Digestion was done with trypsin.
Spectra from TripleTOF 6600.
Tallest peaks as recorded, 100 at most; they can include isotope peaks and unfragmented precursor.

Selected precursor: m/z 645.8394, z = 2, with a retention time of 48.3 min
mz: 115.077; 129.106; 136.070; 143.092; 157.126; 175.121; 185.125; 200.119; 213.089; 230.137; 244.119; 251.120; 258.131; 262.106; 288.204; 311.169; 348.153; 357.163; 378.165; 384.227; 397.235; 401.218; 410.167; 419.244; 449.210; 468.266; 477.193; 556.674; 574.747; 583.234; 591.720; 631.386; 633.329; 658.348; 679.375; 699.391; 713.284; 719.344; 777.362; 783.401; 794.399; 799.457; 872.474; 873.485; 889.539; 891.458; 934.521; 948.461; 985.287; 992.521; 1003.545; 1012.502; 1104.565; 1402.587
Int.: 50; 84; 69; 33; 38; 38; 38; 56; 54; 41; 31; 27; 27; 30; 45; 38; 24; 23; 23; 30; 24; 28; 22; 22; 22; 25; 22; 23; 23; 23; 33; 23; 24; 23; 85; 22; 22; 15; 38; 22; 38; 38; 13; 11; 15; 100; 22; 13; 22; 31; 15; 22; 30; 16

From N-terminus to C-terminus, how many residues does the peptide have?
Its length is 12 residues.

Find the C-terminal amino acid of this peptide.
Arginine, written R.

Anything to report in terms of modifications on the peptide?
No, none.

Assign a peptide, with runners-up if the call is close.
AAGVTPDYVEIR (0.99)

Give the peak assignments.
175.121 is y1+ | 288.204 is y2+ | 679.375 is y5+ | 794.399 is y6+ | 891.458 is y7+ | 992.521 is y8+

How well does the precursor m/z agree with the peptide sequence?
With a calculated m/z of 645.8381, the error comes to +2.1 ppm.

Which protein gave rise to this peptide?
pantoate--beta-alanine ligase (AMP-forming) (Cgl2688, Q8NM91), residues 212 to 223.

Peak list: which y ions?
y1, y2, y5, y6, y7 and y8.